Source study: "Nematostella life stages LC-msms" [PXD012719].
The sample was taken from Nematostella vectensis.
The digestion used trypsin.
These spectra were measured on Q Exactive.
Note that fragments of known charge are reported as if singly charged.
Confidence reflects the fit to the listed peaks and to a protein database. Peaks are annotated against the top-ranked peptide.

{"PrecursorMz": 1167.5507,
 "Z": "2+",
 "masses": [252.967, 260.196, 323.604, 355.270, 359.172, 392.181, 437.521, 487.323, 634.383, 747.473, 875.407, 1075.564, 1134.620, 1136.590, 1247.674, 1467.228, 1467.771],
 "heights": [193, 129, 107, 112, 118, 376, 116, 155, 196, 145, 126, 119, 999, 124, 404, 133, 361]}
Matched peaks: [(260.196, "y2+"), (392.181, "b3+"), (487.323, "y4+"), (634.383, "y5+"), (747.473, "y6+"), (1134.620, "y10+"), (1467.771, "y13+")]
First choice: IYDMDNDGYISNGELFQVLK (confidence 90%)
Precursor error: -0.7 ppm; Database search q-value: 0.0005; Protein: Protein phosphatase 3 (Formerly 2B), regulatory subunit B (calcineurin B, A7RJ82); Organism: Nematostella vectensis; Order not fixed by the main ion series: I1-D3, M4-D7, G8-I10, S11-E14, Q17-V18, L19-K20